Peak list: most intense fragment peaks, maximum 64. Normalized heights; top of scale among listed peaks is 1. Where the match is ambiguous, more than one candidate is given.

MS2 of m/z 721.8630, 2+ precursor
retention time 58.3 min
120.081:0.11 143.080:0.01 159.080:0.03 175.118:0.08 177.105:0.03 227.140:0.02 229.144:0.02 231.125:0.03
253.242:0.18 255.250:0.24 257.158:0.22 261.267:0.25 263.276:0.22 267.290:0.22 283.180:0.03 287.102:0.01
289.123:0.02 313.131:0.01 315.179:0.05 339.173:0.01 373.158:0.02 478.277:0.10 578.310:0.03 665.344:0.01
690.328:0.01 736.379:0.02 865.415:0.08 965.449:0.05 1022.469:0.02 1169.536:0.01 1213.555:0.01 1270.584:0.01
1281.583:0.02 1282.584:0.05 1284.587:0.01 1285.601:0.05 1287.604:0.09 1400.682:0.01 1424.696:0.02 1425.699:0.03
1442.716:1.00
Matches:
1. [+304.2071]-SADSANDGFVR (prob. 99%)
Modifications: a TMTpro tag on the N-terminus; Molecular formula: C54[13C]7H96N16[15N]2O22; Error: -0.5 ppm; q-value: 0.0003; Source protein: Heterogeneous nuclear ribonucleoprotein F (Hnrnpf, A0A8C2M9S5); Observed mass: 1441.711 Da
Peak identities: 1442.716 -> parent, 257.158 -> y2-NH3, 120.081 -> Imm-F, 478.277 -> y4, 175.118 -> y1, 865.415 -> y8, 965.449 -> b7, 578.310 -> b3, 736.379 -> b5, 1022.469 -> b8, 665.344 -> b4, 1169.536 -> b9

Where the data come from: Sampled organism(s): Cricetulus griseus. The sample: run type: fraction series; strain: CHO-K1 GS; material: cells; extract: tryptic peptides, high pH reversed-phase fraction; fraction: fraction 1. Protein digestion was performed with trypsin. Instrument = timsTOF Pro.